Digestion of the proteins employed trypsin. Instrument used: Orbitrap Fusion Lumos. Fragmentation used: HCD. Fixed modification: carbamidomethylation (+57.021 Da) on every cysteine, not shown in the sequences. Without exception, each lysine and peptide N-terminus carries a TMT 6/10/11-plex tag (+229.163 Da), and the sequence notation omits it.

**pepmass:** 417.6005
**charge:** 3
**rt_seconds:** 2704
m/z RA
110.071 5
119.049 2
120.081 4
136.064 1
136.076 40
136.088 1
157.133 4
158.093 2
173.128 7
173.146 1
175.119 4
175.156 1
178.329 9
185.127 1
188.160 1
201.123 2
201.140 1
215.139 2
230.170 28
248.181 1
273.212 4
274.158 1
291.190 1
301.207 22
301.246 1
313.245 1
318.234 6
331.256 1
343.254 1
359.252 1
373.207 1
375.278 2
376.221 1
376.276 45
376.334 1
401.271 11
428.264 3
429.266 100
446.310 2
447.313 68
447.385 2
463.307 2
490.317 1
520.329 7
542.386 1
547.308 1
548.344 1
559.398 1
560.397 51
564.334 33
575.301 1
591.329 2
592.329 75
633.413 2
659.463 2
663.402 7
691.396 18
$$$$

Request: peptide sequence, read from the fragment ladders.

Since the precursor at m/z 417.6005 has charge 3+, its neutral mass is 1249.780 Da.

y series, read from the C-terminus, starting from water plus a proton (19.018):
y1 376.276: +357.258 = K(+229.16)
y2 447.313: +71.037 = A
y3 560.397: +113.084 = L/I
y4 659.463: +99.066 = V
Taking the last y ion from MH+ leaves 591.32 = residues not identified by this step

b series | from N-terminus | start H+ (1.007):
b1 301.207: +300.200 = A with the terminal +229.16
b2 429.266: +128.059 = Q
b3 592.329: +163.063 = Y
b4 691.396: +99.067 = V
Remaining mass between the last b ion and MH+ - H2O: 541.38 = residues not identified by this step

The matched sequence, AQYVLAK, has a theoretical mass of 1249.780 Da. The steps do not tell L from I, so the letters chosen there are not shown by the ladders.

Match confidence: 99%
Fragment assignments:
376.276  y1
447.313  y2
560.397  y3
659.463  y4
301.207  b1
429.266  b2
592.329  b3
691.396  b4
359.252  y1-NH3
542.386  y3-H2O
575.301  b3-NH3
273.212  a1
401.271  a2
564.334  a3
663.402  a4
157.133  internal LA-CO
185.127  internal LA
376.221  internal YVL
136.076  Y immonium
230.170  tag ion